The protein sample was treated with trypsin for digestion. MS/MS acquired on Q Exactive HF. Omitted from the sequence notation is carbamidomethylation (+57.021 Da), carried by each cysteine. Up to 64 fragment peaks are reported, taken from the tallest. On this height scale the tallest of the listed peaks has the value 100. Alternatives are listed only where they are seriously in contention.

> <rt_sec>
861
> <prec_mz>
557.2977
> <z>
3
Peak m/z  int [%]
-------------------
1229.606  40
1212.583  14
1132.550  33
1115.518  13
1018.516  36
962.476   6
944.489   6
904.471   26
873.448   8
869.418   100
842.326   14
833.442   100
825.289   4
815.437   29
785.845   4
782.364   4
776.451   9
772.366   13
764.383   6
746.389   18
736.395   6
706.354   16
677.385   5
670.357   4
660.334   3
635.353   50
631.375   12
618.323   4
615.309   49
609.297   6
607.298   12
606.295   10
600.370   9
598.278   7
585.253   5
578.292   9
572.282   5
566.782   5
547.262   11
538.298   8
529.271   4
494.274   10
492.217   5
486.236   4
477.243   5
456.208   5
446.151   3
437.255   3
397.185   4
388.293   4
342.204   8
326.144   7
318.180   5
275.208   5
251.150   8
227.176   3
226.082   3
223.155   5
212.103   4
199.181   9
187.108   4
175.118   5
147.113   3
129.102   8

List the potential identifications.
ILDVPNNASDQDIKK
Reliability: very high

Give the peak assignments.
147.113 = y1, 275.208 = y2, 388.293 = y3, 631.375 = y5, 833.442 = y7, 904.471 = y8, 1018.516 = y9, 1132.550 = y10, 566.782 = y10(2+), 1229.606 = y11, 615.309 = y11(2+), 227.176 = b2, 342.204 = b3, 129.102 = y1-H2O, 815.437 = y7-H2O, 1115.518 = y10-NH3, 1212.583 = y11-NH3, 606.295 = y11-H2O(2+), 199.181 = a2, 212.103 = internal-PN, 326.144 = internal-PNN, 397.185 = internal-PNNA, 446.151 = internal-SDQD
Looks chimeric with: HLPTEQEPTPTVYR (3+), giving 175.118 = y1, 251.150 = b2, 538.298 = y4, 578.292 = b5, 635.353 = y5, 706.354 = b6, 736.395 = y6